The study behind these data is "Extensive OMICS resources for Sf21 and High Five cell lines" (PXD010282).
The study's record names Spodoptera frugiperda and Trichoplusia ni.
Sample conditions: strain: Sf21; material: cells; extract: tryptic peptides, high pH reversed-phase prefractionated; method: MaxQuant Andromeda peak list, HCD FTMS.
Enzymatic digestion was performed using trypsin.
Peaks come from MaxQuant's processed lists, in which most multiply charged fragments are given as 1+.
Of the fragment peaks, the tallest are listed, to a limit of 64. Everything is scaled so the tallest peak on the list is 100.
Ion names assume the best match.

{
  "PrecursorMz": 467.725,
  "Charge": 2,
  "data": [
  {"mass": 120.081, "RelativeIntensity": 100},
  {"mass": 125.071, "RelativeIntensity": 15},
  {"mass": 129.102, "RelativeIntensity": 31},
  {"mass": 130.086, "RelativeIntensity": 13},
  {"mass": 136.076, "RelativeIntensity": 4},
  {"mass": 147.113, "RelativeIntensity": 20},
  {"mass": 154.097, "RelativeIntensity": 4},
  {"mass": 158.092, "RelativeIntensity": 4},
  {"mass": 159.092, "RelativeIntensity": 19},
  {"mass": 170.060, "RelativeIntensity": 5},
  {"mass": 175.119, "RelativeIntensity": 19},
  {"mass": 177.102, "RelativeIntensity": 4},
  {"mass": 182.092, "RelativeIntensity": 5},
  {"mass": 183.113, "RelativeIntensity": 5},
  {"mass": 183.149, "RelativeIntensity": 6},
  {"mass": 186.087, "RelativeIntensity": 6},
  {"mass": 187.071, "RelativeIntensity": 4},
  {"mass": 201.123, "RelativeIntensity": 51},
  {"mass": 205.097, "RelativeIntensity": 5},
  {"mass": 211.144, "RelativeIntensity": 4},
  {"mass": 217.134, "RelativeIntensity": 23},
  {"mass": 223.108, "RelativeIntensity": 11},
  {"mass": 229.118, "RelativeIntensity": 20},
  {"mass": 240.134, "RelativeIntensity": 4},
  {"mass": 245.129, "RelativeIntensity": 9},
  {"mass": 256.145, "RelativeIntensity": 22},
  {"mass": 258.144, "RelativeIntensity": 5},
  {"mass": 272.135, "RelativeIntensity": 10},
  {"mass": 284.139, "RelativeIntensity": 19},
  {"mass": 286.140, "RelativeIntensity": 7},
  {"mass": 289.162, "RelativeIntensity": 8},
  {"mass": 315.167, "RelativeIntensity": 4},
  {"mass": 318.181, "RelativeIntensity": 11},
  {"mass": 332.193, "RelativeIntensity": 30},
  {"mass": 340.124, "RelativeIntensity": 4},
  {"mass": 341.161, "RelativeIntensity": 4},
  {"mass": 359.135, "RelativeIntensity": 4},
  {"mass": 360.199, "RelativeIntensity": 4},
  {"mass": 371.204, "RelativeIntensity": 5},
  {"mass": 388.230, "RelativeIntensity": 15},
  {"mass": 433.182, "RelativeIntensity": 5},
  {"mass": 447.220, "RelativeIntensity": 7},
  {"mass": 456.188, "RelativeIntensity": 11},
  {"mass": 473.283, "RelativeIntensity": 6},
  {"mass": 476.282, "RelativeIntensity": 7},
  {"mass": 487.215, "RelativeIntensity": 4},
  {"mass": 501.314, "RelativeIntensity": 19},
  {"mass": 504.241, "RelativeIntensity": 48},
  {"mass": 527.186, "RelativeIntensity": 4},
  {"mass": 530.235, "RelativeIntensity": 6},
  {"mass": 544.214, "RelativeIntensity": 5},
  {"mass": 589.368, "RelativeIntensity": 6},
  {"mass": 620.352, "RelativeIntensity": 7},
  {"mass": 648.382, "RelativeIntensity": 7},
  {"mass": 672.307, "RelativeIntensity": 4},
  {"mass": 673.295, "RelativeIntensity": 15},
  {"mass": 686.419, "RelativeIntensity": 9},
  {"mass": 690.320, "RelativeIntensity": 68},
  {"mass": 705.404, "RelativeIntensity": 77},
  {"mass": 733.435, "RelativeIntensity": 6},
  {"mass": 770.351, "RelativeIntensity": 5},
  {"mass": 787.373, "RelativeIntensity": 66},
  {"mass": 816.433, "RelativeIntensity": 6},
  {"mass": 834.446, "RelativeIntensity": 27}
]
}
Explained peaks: 147.113 [y1 +K], 332.193 [y3 +GQ], 447.220 [y4 +D], 504.241 [y5 +G], 690.320 [y6 +W], 787.373 [y7 +P], 245.129 [b2 +FP], 129.102 [y1-H2O], 130.086 [y1-NH3], 258.144 [y2-NH3], 315.167 [y3-NH3], 487.215 [y5-NH3], 672.307 [y6-H2O], 673.295 [y6-NH3], 770.351 [y7-NH3], 217.134 [a2], 158.092 [internal GQ-CO], 186.087 [internal GQ], 256.145 [internal PW-CO], 284.139 [internal PW], 341.161 [internal PWG], 359.135 [internal WGD], 456.188 [internal PWGD], 120.081 [imm(F)], 159.092 [imm(W)]
Ranked matches:
- FPWGDGQK (very high)
Molecular formula: C44H59N11O12 | Bond coverage: 6 of 7 | Neutral mass: 933.435 Da